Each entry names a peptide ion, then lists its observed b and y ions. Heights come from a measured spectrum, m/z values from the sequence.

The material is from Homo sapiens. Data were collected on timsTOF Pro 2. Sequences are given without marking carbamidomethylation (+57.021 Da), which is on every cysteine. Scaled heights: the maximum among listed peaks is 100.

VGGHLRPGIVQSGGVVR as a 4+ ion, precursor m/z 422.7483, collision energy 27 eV
274.187:43 y2
351.178:35 b4
373.256:100 y3
387.722:80 b8++
430.277:61 y4
444.264:36 b9++
464.262:23 b5
486.285:24 y10++
487.299:64 y5
493.798:88 b10++
534.812:58 y11++
574.331:42 y6
620.363:16 b6
702.389:10 y7
717.415:39 b7
774.437:36 b8
887.521:52 b9
986.589:36 b10
1068.616:7 y11

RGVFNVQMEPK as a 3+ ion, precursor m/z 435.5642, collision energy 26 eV
244.166:63 y2
313.198:30 b3
460.267:53 b4
504.249:48 y4
574.310:74 b5
632.307:13 y5
673.378:100 b6
731.376:42 y6

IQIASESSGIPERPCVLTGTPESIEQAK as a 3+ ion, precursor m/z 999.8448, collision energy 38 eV
242.150:18 b2
355.234:20 b3
426.271:58 b4
451.235:42 y8++
475.251:48 y4
513.303:9 b5
729.378:17 b7
815.411:52 y15++
816.410:30 b8
873.431:19 b9
919.477:100 b17++
970.001:10 b18++
986.515:35 b10
1002.510:9 y9
1006.510:52 y18++
1049.036:65 b20++
1059.532:9 y10
1063.052:25 y19++
1091.562:40 y20++
1135.078:83 y21++
1178.594:21 y22++
1212.611:9 b12
1243.116:43 y23++
1273.663:19 y12
1286.632:41 y24++
1322.150:43 y25++
1368.712:17 b13
1372.732:8 y13
1378.692:21 y26++

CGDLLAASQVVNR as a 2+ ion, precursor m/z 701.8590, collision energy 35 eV
333.086:20 b3
446.170:63 b4
701.329:100 b7
702.389:95 y6
773.426:78 y7
844.464:68 y8
957.548:15 y9
1070.632:57 y10

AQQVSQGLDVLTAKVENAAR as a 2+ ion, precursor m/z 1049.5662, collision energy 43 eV
328.162:78 b3
427.230:17 b4
431.236:78 y4
560.279:100 y5
642.321:39 b6
659.347:17 y6
927.453:17 b9
959.527:19 y9
1456.812:25 y14
1538.854:17 b15

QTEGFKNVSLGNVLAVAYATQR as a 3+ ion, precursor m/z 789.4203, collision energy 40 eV
230.114:13 b2
404.225:27 y3
475.262:30 y4
563.246:12 b5
638.320:29 b12++
638.326:80 y5
709.363:52 y6
744.396:13 b14++
779.915:13 b15++
805.384:61 b7
808.431:63 y7
879.468:33 y8
902.507:38 y17++
992.552:100 y9
1004.552:35 y19++
1091.621:57 y10
1205.664:13 y11
1262.685:12 y12
1275.633:13 b12

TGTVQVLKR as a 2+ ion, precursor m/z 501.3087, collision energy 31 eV
260.124:24 b3
416.298:65 y3
515.366:100 y4
643.425:56 y5
742.493:11 y6

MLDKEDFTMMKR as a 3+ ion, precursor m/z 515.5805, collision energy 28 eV
245.132:54 b2
309.152:55 b5++
333.675:23 y5++
360.159:12 b3
366.665:53 b6++
434.254:100 y3
488.254:10 b4
529.244:39 y8++
556.244:39 b9++
565.295:95 y4
593.291:91 y9++
617.296:36 b5
650.805:83 y10++
666.343:95 y5
732.323:9 b6
813.411:40 y6
879.392:24 b7
928.438:91 y7
1057.480:31 y8
1185.575:51 y9

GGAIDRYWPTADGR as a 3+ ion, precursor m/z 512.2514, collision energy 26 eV
232.140:68 y2
418.204:28 y4
519.252:41 y5
561.278:15 y9++
570.299:17 b6
616.305:100 y6
618.791:12 y10++
675.333:32 y11++
710.852:80 y12++
733.363:38 b7